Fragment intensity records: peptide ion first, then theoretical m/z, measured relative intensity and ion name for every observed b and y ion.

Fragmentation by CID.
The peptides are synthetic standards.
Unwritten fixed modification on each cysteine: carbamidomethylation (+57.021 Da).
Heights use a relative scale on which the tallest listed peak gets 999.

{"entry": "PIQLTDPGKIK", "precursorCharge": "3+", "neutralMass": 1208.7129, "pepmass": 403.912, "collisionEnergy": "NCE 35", "ions": [[130.602, 6, "y2^2"], [147.113, 9, "y1"], [194.650, 1, "y3^2"], [211.144, 44, "b2"], [223.160, 1, "y4^2"], [260.197, 15, "y2"], [271.687, 999, "y5^2"], [329.200, 50, "y6^2"], [339.203, 105, "b3"], [379.724, 27, "y7^2"], [388.292, 8, "y3"], [436.266, 53, "y8^2"], [445.313, 78, "y4"], [452.287, 134, "b4"], [475.769, 3, "b9^2"], [500.295, 133, "y9^2"], [532.311, 7, "b10^2"], [542.366, 275, "y5"], [553.334, 29, "b5"], [556.837, 67, "y10^2"], [657.393, 51, "y6"], [668.361, 361, "b6"], [758.441, 11, "y7"], [765.414, 1, "b7"], [822.436, 3, "b8"], [871.525, 4, "y8"], [950.531, 3, "b9"]]}

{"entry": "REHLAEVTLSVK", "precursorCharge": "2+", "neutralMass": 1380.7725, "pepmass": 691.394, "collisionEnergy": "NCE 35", "ions": [[246.181, 149, "y2"], [286.151, 102, "b2"], [333.213, 511, "y3"], [368.690, 321, "b6^2"], [388.232, 13, "y7^2"], [418.225, 677, "b7^2"], [423.210, 150, "b3"], [446.297, 322, "y4"], [468.749, 891, "b8^2"], [480.292, 30, "y9^2"], [525.291, 257, "b9^2"], [536.294, 300, "b4"], [547.345, 621, "y5"], [568.807, 660, "b10^2"], [607.331, 415, "b5"], [613.343, 58, "y11^2"], [618.341, 236, "b11^2"], [646.413, 485, "y6"], [736.374, 901, "b6"], [775.456, 139, "y7"], [835.442, 999, "b7"], [846.493, 192, "y8"], [936.490, 463, "b8"], [959.577, 92, "y9"], [1049.574, 746, "b9"], [1096.636, 178, "y10"], [1136.606, 531, "b10"], [1225.679, 161, "y11"], [1235.674, 843, "b11"]]}

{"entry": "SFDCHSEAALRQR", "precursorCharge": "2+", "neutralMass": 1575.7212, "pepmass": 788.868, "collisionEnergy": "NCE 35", "ions": [[303.178, 27, "y2"], [350.135, 8, "b3"], [422.243, 5, "y7^2"], [432.153, 8, "b7^2"], [459.279, 20, "y3"], [465.759, 7, "y8^2"], [467.672, 3, "b8^2"], [503.190, 10, "b9^2"], [510.165, 13, "b4"], [534.289, 38, "y9^2"], [559.732, 11, "b10^2"], [572.363, 9, "y4"], [614.304, 999, "y10^2"], [637.783, 7, "b11^2"], [643.400, 25, "y5"], [647.224, 29, "b5"], [671.818, 71, "y11^2"], [701.812, 15, "b12^2"], [714.437, 159, "y6"], [734.256, 69, "b6"], [745.352, 37, "y12^2"], [843.480, 22, "y7"], [863.299, 57, "b7"], [930.512, 32, "y8"], [934.336, 15, "b8"], [1005.373, 34, "b9"], [1067.570, 3, "y9"], [1118.457, 30, "b10"], [1274.558, 20, "b11"], [1342.628, 2, "y11"], [1402.617, 31, "b12"]]}

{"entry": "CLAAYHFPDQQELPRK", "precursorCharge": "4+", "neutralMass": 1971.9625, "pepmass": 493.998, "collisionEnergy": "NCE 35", "ions": [[147.113, 1, "y1"], [152.111, 1, "y2^2"], [171.788, 1, "y4^3"], [200.637, 3, "y3^2"], [214.803, 4, "y5^3"], [257.179, 40, "y4^2"], [257.489, 40, "y6^3"], [274.122, 49, "b2"], [300.175, 2, "y7^3"], [303.214, 5, "y2"], [321.700, 9, "y5^2"], [338.517, 2, "y8^3"], [345.159, 38, "b3"], [358.663, 75, "b6^2"], [370.868, 14, "y9^3"], [385.730, 9, "y6^2"], [400.267, 85, "y3"], [416.196, 23, "b4"], [419.891, 23, "y10^3"], [432.197, 74, "b7^2"], [449.759, 42, "y7^2"], [465.577, 53, "y11^3"], [480.723, 9, "b8^2"], [507.272, 12, "y8^2"], [513.351, 36, "y4"], [519.932, 79, "y12^3"], [538.237, 22, "b9^2"], [543.611, 140, "y13^3"], [555.799, 215, "y9^2"], [567.290, 999, "y14^3"], [579.260, 16, "b5"], [602.266, 25, "b10^2"], [604.985, 75, "y15^3"], [609.626, 6, "b15^3"], [629.333, 152, "y10^2"], [642.393, 39, "y5"], [666.296, 21, "b11^2"], [697.862, 37, "y11^2"], [716.318, 38, "b6"], [730.817, 43, "b12^2"], [770.452, 12, "y6"], [779.394, 11, "y12^2"], [787.359, 4, "b13^2"], [814.913, 4, "y13^2"], [850.431, 2, "y14^2"], [863.387, 3, "b7"], [898.510, 2, "y7"], [1013.537, 1, "y8"], [1075.467, 1, "b9"], [1110.590, 1, "y9"], [1203.525, 1, "b10"], [1257.659, 1, "y10"]]}